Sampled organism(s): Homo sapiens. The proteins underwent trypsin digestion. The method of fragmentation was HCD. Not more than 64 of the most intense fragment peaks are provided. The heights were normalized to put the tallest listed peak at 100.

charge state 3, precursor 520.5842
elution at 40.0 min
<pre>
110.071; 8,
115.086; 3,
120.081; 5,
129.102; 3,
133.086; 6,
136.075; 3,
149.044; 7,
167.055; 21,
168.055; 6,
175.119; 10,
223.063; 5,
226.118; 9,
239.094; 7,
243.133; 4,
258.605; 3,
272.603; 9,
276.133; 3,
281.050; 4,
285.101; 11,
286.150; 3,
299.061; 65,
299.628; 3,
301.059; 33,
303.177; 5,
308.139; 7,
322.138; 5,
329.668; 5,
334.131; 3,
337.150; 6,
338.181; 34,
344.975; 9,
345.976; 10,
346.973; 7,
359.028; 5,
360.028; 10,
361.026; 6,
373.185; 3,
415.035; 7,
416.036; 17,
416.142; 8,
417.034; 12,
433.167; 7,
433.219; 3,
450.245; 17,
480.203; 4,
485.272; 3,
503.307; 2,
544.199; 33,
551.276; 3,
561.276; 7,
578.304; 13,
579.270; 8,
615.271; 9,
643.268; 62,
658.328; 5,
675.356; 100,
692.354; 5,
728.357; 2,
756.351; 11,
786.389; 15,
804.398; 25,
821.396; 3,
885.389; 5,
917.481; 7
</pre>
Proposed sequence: HM[Oxidation]MQVIEPQFQR [high]
Modifications: oxidation on M2
Formula: C67H106N20O19S2
Calculated monoisotopic mass: 1558.7385 Da
Error: -4.9 ppm
Share of listed intensity explained: 62%
Protein: F-box/WD repeat-containing protein 7 (FBXW7, Q969H0)
Protein's organism: Homo sapiens
Measured neutral mass: 1558.731 Da
Annotated peaks:
110.071	immonium H
120.081	immonium F
175.119	y1
226.118	PQ internal
243.133	IE internal
272.603	b4 2+
276.133	QF internal
285.101	b2
286.150	y2-NH3
303.177	y2
322.138	b5 2+
329.668	y5-NH3 2+
338.181	y5 2+
373.185	PQF internal
416.142	b3
433.219	y3-NH3
450.245	y3
480.203	b4-CH4SO
544.199	b4
561.276	y4-NH3
578.304	y4
579.270	b5-CH4SO
615.271	a5
643.268	b5
658.328	y5-NH3
675.356	y5
692.354	b6-CH4SO
728.357	a6
756.351	b6
786.389	y6-H2O
804.398	y6
821.396	b7-CH4SO
885.389	b7
917.481	y7